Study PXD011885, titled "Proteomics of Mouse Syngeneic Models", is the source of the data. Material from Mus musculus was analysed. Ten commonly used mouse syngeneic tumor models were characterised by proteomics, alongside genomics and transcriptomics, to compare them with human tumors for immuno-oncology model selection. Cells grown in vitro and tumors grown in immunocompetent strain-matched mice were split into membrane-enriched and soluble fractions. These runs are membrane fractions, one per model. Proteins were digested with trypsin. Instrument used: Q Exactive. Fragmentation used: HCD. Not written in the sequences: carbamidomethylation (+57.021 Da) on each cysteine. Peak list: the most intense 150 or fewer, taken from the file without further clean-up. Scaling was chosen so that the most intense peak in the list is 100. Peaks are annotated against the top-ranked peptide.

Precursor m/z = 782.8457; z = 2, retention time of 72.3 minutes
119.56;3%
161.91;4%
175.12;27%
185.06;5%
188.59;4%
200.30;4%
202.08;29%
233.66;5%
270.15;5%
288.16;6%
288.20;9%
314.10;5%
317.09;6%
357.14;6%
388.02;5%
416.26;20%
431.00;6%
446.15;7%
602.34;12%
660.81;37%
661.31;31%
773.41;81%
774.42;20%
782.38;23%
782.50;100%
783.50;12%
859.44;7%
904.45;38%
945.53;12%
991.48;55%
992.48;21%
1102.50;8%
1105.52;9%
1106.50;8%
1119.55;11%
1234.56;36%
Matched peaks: 773.41 is y6, 991.48 is y8, 904.45 is y7, 1234.56 is y10, 202.08 is b2, 175.12 is y1, 992.48 is y8+i, 416.26 is y3, 602.34 is y4, 1119.55 is y9, 288.20 is y2, 446.15 is b4, 314.10 is b3-NH3, 185.06 is b2-NH3
Interpretation: SNEDQSMGNWQIR
Conf.: 99%
Modifications: none
Precursor error: +2.1 ppm
Matched intensity: 53%
Protein: Prelamin-A/C (Lmna, P48678)
Stretches of unproven order: S1-N2, G8-N9